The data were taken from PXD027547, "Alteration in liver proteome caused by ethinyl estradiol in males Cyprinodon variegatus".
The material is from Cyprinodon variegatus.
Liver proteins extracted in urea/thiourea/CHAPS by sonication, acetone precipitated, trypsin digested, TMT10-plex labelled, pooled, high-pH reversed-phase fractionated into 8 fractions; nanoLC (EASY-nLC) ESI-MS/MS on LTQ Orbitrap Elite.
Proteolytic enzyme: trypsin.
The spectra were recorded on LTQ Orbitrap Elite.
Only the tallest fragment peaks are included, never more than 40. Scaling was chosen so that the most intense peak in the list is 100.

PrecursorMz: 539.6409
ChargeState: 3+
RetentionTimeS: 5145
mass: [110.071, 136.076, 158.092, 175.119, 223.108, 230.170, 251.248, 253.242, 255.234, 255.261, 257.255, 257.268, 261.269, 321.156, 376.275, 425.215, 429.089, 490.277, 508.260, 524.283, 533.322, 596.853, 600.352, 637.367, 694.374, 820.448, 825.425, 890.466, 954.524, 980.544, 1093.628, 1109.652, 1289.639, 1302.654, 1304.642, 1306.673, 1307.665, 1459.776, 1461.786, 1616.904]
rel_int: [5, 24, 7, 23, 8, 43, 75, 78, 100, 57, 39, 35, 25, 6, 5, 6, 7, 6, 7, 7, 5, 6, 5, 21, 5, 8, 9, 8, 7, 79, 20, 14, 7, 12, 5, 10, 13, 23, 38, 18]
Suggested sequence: (tmt)-YDK(tmt)DIVSYR
Posterior probability: 0.99
Also possible: none in contention
PTMs: a TMT 6/10/11-plex tag on the N-terminus and a TMT 6/10/11-plex tag on K3; Chemical formula: C68[13C]8H119N15[15N]2O21; Monoisotopic mass: 1615.8976 Da; Mass error: +2.0 ppm; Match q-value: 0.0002; Protein match: High mobility group box 1b (A0A3Q2CX11); Residues: 154-162; Taxon: Cyprinodon variegatus; Measured neutral mass: 1615.901 Da
Fragment ions: b(4)+ (980.544) | intact tag (230.170) | imm Y (136.076) | y(1)+ (175.119) | y(5)+ (637.367) | b(5)+ (1093.628) | parent+ (1616.904) | y(7)+ (1109.652) | y(1)-NH3+ (158.092) | y(4)+ (524.283) | b(2)+ (508.260) | b(6)++ (596.853) | y(2)-NH3+ (321.156) | y(3)+ (425.215)